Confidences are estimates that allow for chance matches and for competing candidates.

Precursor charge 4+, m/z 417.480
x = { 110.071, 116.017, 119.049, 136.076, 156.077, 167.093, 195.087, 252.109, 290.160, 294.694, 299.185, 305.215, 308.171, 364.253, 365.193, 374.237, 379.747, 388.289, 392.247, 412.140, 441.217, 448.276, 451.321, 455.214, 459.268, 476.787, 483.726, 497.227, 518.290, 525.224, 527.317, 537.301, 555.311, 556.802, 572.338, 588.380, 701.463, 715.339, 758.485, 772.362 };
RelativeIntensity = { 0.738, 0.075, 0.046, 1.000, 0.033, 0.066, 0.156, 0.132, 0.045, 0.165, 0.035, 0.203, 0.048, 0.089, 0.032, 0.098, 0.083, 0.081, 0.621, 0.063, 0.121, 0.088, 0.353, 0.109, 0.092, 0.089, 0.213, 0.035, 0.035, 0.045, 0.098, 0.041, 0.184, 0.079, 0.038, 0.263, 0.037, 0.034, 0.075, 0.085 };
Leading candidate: (tmtpro)-SYC(cam)GHGIHK(tmtpro) 99%
PTMs: a TMTpro tag on the N-terminus, carbamidomethylation on C3 and a TMTpro tag on K9
Formula: C61[13C]14H117N17[15N]4O19S
Calculated mass: 1665.8906 Da
Protein: Methionine aminopeptidase 1 (METAP1, P53582)
Residues the ladder does not order: none
Fragment ions: imm Y at 136.076 | imm H at 110.071 | b1 at 392.247 | y1 at 451.321 | y2 at 588.380 | b6²⁺ at 483.726 | intact tag at 305.215 | b2 at 555.311 | y2²⁺ at 294.694 | internal-GH at 195.087 | internal-GHG at 252.109 | b5²⁺ at 455.214 | a2 at 527.317 | a1 at 364.253 | y6²⁺ at 476.787 | y5²⁺ at 448.276 | b4 at 772.362 | y4²⁺ at 379.747 | y7²⁺ at 556.802 | y4 at 758.485 | internal-GH-CO at 167.093 | internal-C(cam)GHG at 412.140 | internal-HGI at 308.171 | b2-H2O at 537.301 | y3 at 701.463 | y5³⁺ at 299.185 | b3 at 715.339 | internal-GHGI at 365.193

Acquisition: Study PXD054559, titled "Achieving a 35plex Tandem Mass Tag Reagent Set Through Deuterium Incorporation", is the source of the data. The sample is from Homo sapiens. Recorded for this sample: material: cells. Digestion: trypsin. Fragmented by HCD.